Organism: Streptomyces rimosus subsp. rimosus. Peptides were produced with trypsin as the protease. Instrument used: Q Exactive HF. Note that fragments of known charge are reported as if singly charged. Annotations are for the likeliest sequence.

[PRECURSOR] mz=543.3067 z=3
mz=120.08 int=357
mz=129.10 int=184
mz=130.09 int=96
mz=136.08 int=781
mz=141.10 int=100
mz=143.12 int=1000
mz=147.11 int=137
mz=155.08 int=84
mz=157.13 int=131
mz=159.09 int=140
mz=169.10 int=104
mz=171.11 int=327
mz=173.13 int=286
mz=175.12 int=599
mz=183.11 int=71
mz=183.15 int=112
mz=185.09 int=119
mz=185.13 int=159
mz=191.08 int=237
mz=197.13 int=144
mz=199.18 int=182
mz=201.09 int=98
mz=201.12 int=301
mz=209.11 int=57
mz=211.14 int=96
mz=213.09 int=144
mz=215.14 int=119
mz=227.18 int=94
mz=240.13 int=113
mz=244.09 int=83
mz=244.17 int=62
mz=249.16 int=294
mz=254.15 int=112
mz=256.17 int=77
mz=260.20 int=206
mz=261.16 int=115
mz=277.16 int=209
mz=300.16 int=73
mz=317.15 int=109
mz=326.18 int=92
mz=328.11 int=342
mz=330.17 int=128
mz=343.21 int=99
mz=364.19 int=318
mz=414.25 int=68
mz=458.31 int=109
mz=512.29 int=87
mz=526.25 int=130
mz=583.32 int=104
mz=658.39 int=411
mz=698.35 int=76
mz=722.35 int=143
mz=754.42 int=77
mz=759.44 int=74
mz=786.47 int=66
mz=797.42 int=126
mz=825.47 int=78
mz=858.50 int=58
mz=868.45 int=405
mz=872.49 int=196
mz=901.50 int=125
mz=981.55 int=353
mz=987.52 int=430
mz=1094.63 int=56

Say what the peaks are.
147.11 is y1 +K, 260.20 is y2 +L, 512.29 is y4 +HD, 583.32 is y5 +A, 698.35 is y6 +D, 797.42 is y7 +V, 868.45 is y8 +A, 981.55 is y9 +L, 1094.63 is y10 +L, 171.11 is b2 +AV, 129.10 is y1-H2O, 130.09 is y1-NH3, 240.13 is b3-H2O, 143.12 is a2, 364.19 is internal SLY, 136.08 is Y immonium

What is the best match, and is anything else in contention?
  AVSLYLLAVDAHDLK: confident